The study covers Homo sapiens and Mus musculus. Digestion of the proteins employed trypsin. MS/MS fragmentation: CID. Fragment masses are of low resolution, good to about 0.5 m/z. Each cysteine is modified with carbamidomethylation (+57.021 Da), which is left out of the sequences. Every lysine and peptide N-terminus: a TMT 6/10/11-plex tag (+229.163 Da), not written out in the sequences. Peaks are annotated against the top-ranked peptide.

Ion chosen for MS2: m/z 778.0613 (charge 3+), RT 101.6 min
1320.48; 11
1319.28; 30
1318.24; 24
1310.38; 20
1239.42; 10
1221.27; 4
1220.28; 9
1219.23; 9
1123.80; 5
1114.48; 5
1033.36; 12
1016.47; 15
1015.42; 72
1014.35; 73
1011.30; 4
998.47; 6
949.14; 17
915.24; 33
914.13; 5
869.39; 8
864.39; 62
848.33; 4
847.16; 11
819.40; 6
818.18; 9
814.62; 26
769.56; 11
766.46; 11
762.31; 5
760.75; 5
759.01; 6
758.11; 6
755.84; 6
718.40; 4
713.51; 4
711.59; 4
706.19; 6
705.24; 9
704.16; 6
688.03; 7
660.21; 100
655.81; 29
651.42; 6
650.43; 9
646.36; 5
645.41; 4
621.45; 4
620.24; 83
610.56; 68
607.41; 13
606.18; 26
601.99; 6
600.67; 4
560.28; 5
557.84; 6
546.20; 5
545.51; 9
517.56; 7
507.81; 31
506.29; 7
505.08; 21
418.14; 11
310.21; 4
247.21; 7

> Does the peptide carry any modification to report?
Modifications to report: none.

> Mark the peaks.
  418.14 y3
  505.08 y4
  606.18 y5
  705.24 y6
  818.18 y7
  1014.35 y9
  507.81 y9++
  650.43 y12++
  560.28 b3
  718.40 b5
  847.16 b6
  1033.36 b8
  1219.23 b10
  610.56 b10++
  1318.24 b11
  660.21 b11++
  814.62 b14++
  864.39 b15++
  949.14 b17-H2O++
  848.33 b6 13C

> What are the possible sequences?
1. QMAGTEGEGEVPVLVTSENR (0.99)

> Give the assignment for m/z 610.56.
m/z: 610.56 | Ion: b10++ | Description: the first 10 residues (QMAGTEGEGE), charge 2+

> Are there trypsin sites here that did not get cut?
None present.